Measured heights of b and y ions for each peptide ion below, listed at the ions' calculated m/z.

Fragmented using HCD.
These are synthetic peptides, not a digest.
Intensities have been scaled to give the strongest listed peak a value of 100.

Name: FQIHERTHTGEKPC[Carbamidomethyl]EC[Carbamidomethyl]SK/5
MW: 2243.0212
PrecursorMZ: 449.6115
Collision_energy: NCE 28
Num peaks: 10
147.1128 23 y1+
276.1343 67 b2+
390.6544 55 y6++
399.1743 16 y10+++
530.5768 22 y13+++
547.7339 63 y9++
573.5910 83 y14+++
598.2578 58 y10++
619.2773 100 y15+++
780.3015 47 y6+

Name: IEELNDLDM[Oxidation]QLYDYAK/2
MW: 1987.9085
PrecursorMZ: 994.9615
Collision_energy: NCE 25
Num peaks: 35
147.1128 20 y1+
218.1499 36 y2+
243.1339 71 b2+
372.1765 100 b3+
381.2133 36 y3+
485.2606 25 b4+
496.2402 62 y4+
599.3035 12 b5+
638.2999 2 y10++
659.3035 61 y5+
695.8134 1 y11++
714.3304 26 b6+
752.8348 8 y12++
772.3876 25 y6+
809.3769 15 y13++
827.4146 10 b7+
873.8982 16 y14++
900.4462 15 y7+
938.4195 5 y15++
942.4415 9 b8+
1047.4816 24 y8+
1089.4769 4 b9+
1162.5085 61 y9+
1217.5354 6 b10+
1275.5925 28 y10+
1330.6195 7 b11+
1390.6195 32 y11+
1493.6829 3 b12+
1504.6625 40 y12+
1608.7098 4 b13+
1617.7465 12 y13+
1746.7891 7 y14+
1771.7731 1 b14+
1842.8102 1 b15+
1875.8317 1 y15+

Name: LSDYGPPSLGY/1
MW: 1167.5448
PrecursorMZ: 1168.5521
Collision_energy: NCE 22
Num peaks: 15
201.1234 1 b2+
316.1503 1 b3+
352.1867 1 y3+
439.2187 1 y4+
479.2137 1 b4+
536.2715 3 y5+
633.3243 100 y6+
690.3457 44 y7+
730.3406 6 b7+
817.3727 14 b8+
853.4091 10 y8+
930.4567 58 b9+
968.4360 5 y9+
987.4782 14 b10+
1055.4680 1 y10+

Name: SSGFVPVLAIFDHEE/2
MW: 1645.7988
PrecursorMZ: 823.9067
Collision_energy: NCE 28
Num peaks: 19
148.0604 16 y1+
175.0713 2 b2+
232.0928 8 b3+
379.1612 44 b4+
414.1619 5 y3+
478.2296 28 b5+
529.1889 13 y4+
575.2824 2 b6+
585.2955 17 y10++
634.8297 6 y11++
676.2573 24 y5+
787.4349 2 b8+
789.3414 10 y6+
858.4720 3 b9+
860.3785 13 y7+
973.4625 11 y8+
1072.5310 2 y9+
1169.5837 100 y10+
1268.6521 7 y11+